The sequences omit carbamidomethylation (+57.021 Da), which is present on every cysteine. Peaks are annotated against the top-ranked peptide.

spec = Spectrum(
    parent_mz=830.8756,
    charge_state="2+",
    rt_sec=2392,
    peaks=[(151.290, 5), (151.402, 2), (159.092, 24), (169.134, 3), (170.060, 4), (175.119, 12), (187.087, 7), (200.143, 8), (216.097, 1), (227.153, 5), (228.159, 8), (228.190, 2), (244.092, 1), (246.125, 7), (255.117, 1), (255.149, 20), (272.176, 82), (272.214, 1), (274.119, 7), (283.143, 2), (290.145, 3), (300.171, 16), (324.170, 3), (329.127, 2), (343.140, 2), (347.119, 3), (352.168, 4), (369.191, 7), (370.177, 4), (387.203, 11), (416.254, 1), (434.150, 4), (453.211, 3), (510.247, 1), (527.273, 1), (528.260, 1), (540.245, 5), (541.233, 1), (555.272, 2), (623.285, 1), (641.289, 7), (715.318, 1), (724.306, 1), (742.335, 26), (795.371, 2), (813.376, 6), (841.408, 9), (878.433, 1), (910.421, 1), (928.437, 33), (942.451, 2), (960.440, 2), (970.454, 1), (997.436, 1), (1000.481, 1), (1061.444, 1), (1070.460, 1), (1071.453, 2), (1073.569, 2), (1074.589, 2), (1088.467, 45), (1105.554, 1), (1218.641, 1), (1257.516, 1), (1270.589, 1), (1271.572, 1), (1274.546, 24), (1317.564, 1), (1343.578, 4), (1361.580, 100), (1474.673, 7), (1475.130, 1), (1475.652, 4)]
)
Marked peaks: 175.119 -> y1 +R; 290.145 -> y2 +D; 453.211 -> y3 +Y; 540.245 -> y4 +S; 641.289 -> y5 +T; 742.335 -> y6 +T; 841.408 -> y7 +V; 928.437 -> y8 +S; 1088.467 -> y9 +C; 1274.546 -> y10 +W; 1361.580 -> y11 +S; 1474.673 -> y12 +I; 300.171 -> b2 +WI; 387.203 -> b3 +S; 910.421 -> y8-H2O; 1070.460 -> y9-H2O; 1257.516 -> y10-NH3; 1343.578 -> y11-H2O; 369.191 -> b3-H2O; 555.272 -> b4-H2O; 272.176 -> a2; 246.125 -> int SW-CO; 274.119 -> int SW; 347.119 -> int WC; 434.150 -> int SWC; 159.092 -> immonium W
Interpretation: WISWCSVTTSYDR (99%)
PTMs: only the fixed ones
Chemical formula: C74H105N19O23S
Theoretical neutral mass: 1659.7351 Da
Matched intensity: 77%
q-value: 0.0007
Source protein: Fibronectin type-II domain-containing protein (A0A3Q2I719)
Organism: Equus caballus
Measured neutral mass: 1659.737 Da
Peptide ends: one end was not made by the enzyme

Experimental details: In terms of species, the sample is from Equus caballus. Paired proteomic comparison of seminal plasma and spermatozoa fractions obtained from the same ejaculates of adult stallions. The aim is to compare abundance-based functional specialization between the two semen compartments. The peptides come from proteins digested with trypsin. Recorded with HCD fragmentation (instrument: Q Exactive HF).